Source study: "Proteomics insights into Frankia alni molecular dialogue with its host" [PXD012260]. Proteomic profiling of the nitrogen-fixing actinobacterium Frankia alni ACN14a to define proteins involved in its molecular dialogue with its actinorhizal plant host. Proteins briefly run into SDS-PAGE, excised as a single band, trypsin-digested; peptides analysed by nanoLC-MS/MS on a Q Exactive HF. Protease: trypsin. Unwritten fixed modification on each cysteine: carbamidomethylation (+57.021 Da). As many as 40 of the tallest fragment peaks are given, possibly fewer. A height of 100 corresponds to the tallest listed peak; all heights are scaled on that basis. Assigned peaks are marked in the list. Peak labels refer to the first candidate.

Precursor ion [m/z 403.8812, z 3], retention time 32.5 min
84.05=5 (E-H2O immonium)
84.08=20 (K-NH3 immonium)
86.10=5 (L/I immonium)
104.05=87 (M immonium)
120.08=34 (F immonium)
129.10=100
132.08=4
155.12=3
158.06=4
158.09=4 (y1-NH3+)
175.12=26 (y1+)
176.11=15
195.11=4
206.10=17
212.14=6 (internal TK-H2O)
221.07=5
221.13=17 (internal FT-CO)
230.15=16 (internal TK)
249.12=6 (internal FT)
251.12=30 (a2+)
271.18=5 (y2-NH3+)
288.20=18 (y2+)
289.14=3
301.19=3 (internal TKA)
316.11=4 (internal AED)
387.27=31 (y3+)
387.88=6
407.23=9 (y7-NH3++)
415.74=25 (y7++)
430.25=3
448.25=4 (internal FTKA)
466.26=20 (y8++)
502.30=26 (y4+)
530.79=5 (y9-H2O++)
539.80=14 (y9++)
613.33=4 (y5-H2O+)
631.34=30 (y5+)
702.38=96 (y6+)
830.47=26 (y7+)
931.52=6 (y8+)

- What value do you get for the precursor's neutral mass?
  1208.622 Da, calculated as (m/z − 1.00728) × 3.

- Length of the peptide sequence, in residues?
  It has 10 residues.

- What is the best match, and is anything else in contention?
  MFTKAEDVLR
P(correct): 99%
Alternatives: none

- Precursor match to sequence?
  The calculated m/z is 403.8814, so the error is -0.5 ppm.

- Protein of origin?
  Glutamine synthetase (glnA, Q0RFE4), residues 1 to 10 (other genes whose proteins hold it: 1).

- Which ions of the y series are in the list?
  y1, y2, y3, y4, y5, y6, y7, y8 and y9.